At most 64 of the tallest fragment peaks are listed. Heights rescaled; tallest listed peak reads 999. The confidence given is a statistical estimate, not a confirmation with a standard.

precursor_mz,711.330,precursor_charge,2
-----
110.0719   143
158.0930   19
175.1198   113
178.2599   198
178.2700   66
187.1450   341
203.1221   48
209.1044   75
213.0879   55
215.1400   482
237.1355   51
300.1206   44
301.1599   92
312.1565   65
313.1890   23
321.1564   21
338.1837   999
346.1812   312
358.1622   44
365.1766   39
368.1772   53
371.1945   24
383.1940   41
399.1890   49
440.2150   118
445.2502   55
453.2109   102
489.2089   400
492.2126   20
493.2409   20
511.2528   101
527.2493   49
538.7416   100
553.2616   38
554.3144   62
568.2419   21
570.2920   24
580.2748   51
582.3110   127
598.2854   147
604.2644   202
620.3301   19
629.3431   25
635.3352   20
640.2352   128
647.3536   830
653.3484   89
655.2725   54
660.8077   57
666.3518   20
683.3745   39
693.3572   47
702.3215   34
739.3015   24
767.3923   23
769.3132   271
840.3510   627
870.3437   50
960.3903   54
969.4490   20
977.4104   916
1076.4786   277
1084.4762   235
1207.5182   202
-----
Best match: TLMVHANSDDYR
Match probability: 0.99
Other possibilities: nothing close
Modified residues: none; Chemical formula: C59H92N18O21S; Monoisotopic mass: 1420.6405 Da; Bonds covered: 11 of 11; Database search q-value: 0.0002; Protein match: Superoxide dismutase [Cu-Zn] (sodC, Q2KAD3); Location: 143-154; Precursor neutral mass: 1420.645 Da
Explained peaks: 338.1837 -> y2, 977.4104 -> y8, 840.3510 -> y7, 215.1400 -> b2, 489.2089 -> y8^2+, 187.1450 -> a2, 346.1812 -> b3, 1076.4786 -> y9, 769.3132 -> y6, 1084.4762 -> b10, 1207.5182 -> y10, 604.2644 -> y10^2+, 110.0719 -> imm. H, 582.3110 -> b5, 175.1198 -> y1, 453.2109 -> y3, 538.7416 -> y9^2+, 653.3484 -> b6, 209.1044 -> internal HA, 554.3144 -> a5, 660.8077 -> y11^2+, 445.2502 -> b4, 655.2725 -> y5, 960.3903 -> y8-NH3, 368.1772 -> internal MVH, 237.1355 -> internal VH, 702.3215 -> p-H2O^2+, 767.3923 -> b7, 568.2419 -> y4, 321.1564 -> y2-NH3, 635.3352 -> b6-H2O, 969.4490 -> b9, 158.0930 -> y1-NH3

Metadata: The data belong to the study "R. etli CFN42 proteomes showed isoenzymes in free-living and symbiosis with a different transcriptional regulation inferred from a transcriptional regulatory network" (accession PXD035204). The origin of the sample is Rhizobium etli CFN 42. Recorded for this sample: strain: CFN42; material: bacteroids from root nodules; setting: symbiosis with Phaseolus vulgaris; time: 18 days post-inoculation. Proteins were digested with trypsin. Recorded with HCD fragmentation (instrument: LTQ).